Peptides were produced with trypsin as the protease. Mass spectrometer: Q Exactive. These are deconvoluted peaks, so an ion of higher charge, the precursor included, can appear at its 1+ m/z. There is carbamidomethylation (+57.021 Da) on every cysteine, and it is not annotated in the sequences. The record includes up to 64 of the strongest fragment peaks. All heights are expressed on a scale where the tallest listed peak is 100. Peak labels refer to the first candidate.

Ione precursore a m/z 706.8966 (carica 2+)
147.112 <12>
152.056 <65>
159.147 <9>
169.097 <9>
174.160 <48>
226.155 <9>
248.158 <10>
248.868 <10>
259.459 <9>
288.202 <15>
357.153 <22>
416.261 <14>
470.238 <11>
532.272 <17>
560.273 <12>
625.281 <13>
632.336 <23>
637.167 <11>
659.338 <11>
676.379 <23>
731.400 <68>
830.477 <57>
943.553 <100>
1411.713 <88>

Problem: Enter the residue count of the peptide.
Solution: Peptide length = 13 residues.

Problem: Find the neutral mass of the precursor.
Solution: 1411.779 Da = 2 × (m/z − 1.00728).

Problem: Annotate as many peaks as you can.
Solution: 357.153 b3+, 416.261 y4+, 470.238 b4+, 632.336 y6+, 731.400 y7+, 830.477 y8+, 943.553 y9+

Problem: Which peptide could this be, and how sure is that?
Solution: QNNILVVTDVAAR (prob. 99%)

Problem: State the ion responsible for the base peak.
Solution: The peak at m/z 943.553 belongs to y9+, i.e. the last 9 residues (LVVTDVAAR), charge 1+.

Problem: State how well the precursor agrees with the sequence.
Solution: Error in ppm: +0.2 (calculated m/z 706.8964).

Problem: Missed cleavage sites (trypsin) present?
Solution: No missed cleavages.